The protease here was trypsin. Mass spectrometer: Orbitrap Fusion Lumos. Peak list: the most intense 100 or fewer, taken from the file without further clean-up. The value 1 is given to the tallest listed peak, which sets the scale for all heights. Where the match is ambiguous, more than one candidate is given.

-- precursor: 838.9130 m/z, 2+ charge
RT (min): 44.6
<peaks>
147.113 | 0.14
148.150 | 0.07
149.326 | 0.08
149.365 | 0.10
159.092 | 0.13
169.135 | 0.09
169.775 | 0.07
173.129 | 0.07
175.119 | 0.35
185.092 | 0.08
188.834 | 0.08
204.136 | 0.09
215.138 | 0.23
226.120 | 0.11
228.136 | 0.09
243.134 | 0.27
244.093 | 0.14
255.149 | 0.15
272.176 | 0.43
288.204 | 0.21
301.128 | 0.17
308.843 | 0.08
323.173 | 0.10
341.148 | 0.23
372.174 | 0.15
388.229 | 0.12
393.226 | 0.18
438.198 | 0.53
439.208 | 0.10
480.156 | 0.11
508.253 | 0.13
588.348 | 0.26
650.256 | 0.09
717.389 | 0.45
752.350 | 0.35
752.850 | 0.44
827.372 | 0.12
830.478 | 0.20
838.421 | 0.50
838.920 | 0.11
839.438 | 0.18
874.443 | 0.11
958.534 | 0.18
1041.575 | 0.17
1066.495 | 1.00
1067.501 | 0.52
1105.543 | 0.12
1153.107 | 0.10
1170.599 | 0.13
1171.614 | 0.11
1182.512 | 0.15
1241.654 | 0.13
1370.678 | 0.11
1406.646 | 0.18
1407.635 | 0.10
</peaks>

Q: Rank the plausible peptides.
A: LEEAEM(+15.99)QIESLNVR
Match confidence: 99%

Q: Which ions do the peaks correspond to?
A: 175.119 = y1 | 215.138 = a2 | 243.134 = b2 | 372.174 = b3 | 388.229 = y3 | 588.348 = y5 | 717.389 = y6 | 830.478 = y7 | 958.534 = y8 | 1041.575 = y9-CH4SO | 1241.654 = y11-CH4SO

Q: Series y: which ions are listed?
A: y1, y3, y5, y6, y7 and y8.

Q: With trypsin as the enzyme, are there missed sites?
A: No missed sites.

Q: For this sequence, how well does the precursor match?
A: The theoretical value, m/z 838.9116, yields a relative error of +1.6 ppm.